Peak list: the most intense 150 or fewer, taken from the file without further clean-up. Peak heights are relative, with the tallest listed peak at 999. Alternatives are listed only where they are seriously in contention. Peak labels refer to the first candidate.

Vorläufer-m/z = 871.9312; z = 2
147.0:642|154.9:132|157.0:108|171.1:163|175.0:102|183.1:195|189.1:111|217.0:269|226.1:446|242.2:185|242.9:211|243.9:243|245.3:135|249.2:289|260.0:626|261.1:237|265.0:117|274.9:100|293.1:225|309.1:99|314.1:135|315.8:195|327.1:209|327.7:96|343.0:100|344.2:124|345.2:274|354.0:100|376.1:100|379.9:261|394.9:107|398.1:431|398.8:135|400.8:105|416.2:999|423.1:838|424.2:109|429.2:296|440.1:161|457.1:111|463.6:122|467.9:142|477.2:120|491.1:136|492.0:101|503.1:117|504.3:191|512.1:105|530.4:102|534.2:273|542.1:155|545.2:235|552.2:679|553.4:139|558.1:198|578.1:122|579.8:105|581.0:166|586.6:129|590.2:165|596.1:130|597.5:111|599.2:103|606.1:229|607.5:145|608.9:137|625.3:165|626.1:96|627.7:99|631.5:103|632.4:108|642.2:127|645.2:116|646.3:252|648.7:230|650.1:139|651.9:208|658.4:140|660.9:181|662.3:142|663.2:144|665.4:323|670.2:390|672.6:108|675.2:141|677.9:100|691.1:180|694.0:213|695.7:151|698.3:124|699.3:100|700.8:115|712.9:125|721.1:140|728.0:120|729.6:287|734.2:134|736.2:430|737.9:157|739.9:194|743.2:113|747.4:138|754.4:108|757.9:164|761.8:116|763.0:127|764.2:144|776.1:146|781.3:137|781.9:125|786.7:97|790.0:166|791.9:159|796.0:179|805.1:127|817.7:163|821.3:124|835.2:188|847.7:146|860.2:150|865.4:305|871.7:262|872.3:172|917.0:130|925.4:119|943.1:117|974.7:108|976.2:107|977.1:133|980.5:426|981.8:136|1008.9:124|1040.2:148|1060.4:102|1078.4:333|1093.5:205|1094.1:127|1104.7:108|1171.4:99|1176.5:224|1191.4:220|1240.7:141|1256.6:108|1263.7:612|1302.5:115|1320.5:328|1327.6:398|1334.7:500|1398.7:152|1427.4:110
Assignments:
y1	147.0
y2	260.0
y3	423.1
y4	552.2
y5	665.4
y6	736.2
y7	865.4
y8	980.5
y9	1093.5
y11	1327.6
y12	1398.7
b2	217.0
b3	345.2
b4	416.2
b5	503.1
b10	1078.4
b11	1191.4
b12	1320.5
y4-H2O	534.2
b3-H2O	327.1
b4-H2O	398.1
b10-H2O	1060.4
b12-H2O	1302.5
y3 M+1	424.2
Best candidate: TDKASM[Oxidation]LDEAIEYLK
Probability correct: 99%
PTMs: oxidation on M6 | Chemical formula: C75H123N17O28S | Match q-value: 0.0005 | Precursor neutral mass: 1741.848 Da | Order not shown by the fragments: T1-D2

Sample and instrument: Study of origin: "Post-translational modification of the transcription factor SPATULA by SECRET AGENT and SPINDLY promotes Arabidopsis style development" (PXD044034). Origin (species): Arabidopsis thaliana. Experimental condition: material: inflorescence. Proteins were proteolysed with trypsin. MS instrument: Orbitrap Fusion | fragmentation: HCD. Fragment m/z values are accurate only to about 0.5.